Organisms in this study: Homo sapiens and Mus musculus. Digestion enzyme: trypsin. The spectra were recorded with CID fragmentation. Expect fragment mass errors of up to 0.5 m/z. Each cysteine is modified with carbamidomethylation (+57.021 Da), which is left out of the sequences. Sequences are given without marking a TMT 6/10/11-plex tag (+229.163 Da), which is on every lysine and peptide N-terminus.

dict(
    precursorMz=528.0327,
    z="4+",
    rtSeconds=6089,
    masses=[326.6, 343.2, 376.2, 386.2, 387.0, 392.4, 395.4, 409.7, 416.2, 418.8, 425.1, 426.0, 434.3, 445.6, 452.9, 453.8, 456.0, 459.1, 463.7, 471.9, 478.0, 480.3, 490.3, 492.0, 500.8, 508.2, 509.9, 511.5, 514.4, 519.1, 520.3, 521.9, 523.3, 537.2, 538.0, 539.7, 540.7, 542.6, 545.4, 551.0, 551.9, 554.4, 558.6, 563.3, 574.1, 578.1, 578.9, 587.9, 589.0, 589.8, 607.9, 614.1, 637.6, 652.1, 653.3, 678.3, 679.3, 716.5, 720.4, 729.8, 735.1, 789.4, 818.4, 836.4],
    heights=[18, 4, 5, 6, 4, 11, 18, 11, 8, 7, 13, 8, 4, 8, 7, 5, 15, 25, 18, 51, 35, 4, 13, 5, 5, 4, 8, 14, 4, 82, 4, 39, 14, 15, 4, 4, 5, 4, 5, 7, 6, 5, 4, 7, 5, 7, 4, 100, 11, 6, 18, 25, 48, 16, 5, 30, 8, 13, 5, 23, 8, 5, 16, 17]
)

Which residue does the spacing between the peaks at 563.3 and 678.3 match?
The spacing of 115.0 matches aspartate (D), whose residue mass is 115.0.

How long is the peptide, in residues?
Number of residues: 17.

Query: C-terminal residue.
R, arginine.

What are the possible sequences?
GEFDGTVTFHHPVLPAR, 99%

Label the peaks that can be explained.
326.6 = y6(2+), 343.2 = y3, 392.4 = y10(3+), 395.4 = y7(2+), 416.2 = b2, 456.0 = y4, 463.7 = y8(2+), 478.0 = y13(3+), 519.1 = b8(2+) or b12(3+), 537.2 = y9(2+) or y5-H2O, 563.3 = b3, 587.9 = y10(2+), 637.6 = y11(2+), 678.3 = b4, 679.3 = b4 13C, 716.5 = y13(2+), 729.8 = b11(2+), 735.1 = b5, 789.4 = y7, 818.4 = b13-H2O(2+) or b6-H2O, 836.4 = b6

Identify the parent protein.
Regulator of MON1-CCZ1 complex (Rmc1, Q8VC42, Mus musculus), residues 294 to 310.

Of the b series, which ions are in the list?
b2, b3, b4, b5, b6 and b11.